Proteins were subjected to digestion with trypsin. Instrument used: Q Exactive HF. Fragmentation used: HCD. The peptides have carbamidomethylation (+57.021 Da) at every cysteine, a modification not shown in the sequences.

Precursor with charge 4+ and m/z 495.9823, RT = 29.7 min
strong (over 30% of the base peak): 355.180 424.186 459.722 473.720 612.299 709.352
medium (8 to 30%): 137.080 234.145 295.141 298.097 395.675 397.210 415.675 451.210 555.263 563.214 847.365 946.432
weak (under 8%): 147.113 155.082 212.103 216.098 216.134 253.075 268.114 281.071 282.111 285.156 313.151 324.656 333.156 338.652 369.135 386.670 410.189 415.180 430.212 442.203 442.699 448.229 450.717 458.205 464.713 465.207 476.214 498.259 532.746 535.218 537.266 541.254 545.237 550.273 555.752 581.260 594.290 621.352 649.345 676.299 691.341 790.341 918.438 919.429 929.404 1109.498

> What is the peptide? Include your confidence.
CHAGHLNGVYYPGGTYSK [firm, 99%]

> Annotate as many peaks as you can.
147.11 is y1, 155.08 is internal PG, 212.10 is internal PGG, 216.10 is internal GGT, 216.13 is y2-H2O, 234.15 is y2, 282.11 is b5 2+, 285.16 is internal LNG, 298.10 is b2, 313.15 is internal PGGT, 338.65 is b6 2+, 355.18 is y7 2+, 369.14 is b3, 386.67 is b7-H2O 2+, 395.68 is b7 2+, 397.21 is y3, 415.18 is b8-H2O 2+, 415.68 is b8-NH3 2+, 424.19 is b8 2+, 464.71 is b9-H2O 2+, 465.21 is b9-NH3 2+, 473.72 is b9 2+, 476.21 is b13 3+, 498.26 is y4, 535.22 is a5, 537.27 is y5-H2O, 563.21 is b5, 594.29 is y6-H2O, 612.30 is y6, 676.30 is b6, 691.34 is y7-H2O, 709.35 is y7, 790.34 is b7, 847.37 is b8, 918.44 is a9, 929.40 is b9-NH3, 946.43 is b9, 1109.50 is b10

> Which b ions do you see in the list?
b2, b3, b5, b6, b7, b8, b9, b10 and b13.